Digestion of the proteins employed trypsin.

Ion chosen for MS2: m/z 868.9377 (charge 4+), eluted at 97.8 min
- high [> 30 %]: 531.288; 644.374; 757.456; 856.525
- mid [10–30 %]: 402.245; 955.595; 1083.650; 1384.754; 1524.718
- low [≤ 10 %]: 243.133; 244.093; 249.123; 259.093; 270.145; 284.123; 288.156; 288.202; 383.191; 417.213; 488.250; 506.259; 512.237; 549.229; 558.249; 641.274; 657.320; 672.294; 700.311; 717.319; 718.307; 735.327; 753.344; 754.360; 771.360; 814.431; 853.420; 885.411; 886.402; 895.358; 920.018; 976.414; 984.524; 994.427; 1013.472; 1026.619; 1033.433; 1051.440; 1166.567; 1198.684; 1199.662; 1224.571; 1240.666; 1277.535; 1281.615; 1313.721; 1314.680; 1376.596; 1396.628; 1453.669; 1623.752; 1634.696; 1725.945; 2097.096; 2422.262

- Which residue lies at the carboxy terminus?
  Arginine, i.e. R.

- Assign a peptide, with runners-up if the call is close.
    SVTFANDC[Carbamidomethyl]VGPEVEEIVNKADN[Deamidated]GAVVLLENLR (prob. 0.98)

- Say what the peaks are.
  - internal EI, 243.133
- internal EN, 244.093
- internal TF, 249.123
- internal EE, 259.093
- b3-H2O, 270.145
- internal GPE, 284.123
- b3, 288.156
- y2, 288.202
- internal VGPE, 383.191
- y3, 402.245
- b4-H2O, 417.213
- b5-H2O, 488.250
- b5, 506.259
- y4, 531.288
- y5, 644.374
- b7-H2O, 717.319
- b7-NH3, 718.307
- b7, 735.327
- y6, 757.456
- y7, 856.525
- b8, 895.358
- y17 2+, 920.018
- y8, 955.595
- b9-H2O, 976.414
- y18 2+, 984.524
- b9, 994.427
- y9, 1026.619
- b10-H2O, 1033.433
- b10, 1051.440
- y10, 1083.650
- y11, 1198.684
- b12, 1277.535
- y12, 1313.721
- b13, 1376.596
- y13, 1384.754
- b15, 1634.696
- y16, 1725.945
- y19, 2097.096
- y22, 2422.262